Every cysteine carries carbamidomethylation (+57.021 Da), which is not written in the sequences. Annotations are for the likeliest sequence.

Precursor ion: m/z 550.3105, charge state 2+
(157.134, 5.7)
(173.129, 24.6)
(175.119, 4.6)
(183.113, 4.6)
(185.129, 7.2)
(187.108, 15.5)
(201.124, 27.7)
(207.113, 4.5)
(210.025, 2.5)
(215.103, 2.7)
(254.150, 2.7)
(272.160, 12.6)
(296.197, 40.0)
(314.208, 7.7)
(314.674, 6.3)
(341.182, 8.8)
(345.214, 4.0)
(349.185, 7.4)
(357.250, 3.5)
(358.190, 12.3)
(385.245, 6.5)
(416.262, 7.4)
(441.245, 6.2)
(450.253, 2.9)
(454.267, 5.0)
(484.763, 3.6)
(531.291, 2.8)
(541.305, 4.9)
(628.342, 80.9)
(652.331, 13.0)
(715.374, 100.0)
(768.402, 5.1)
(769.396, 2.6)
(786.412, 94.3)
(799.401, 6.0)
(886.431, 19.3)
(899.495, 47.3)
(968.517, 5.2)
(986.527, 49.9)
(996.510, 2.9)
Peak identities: 157.134 = internal LA-CO; 173.129 = a2; 175.119 = y1; 183.113 = b2-H2O; 185.129 = internal LA; 201.124 = b2; 254.150 = internal SLA-H2O; 272.160 = internal SLA; 296.197 = b3-H2O; 314.208 = b3; 314.674 = y5²⁺; 349.185 = y6-H2O²⁺; 357.250 = a4; 358.190 = y6²⁺; 385.245 = b4; 416.262 = y3; 441.245 = y8-H2O²⁺; 450.253 = y8²⁺; 454.267 = b5-H2O; 484.763 = y9-H2O²⁺; 531.291 = y4; 541.305 = p-H2O²⁺; 628.342 = y5; 715.374 = y6; 768.402 = y7-H2O; 786.412 = y7; 899.495 = y8; 968.517 = y9-H2O; 986.527 = y9
Suggested sequence: ISLASPDQIR, 0.99
Error: +2.8 ppm; Bonds covered: 8 of 9; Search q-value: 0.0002; Measured neutral mass: 1098.606 Da; Order not shown by the fragments: Q8-I9

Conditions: Species of origin: Dehalococcoides mccartyi CBDB1. The sample: strain: CBDB1; material: cells; medium: carbonate-buffered synthetic medium with acetate, hydrogen and 1,2,3-trichlorobenzene. The proteins were cleaved with trypsin.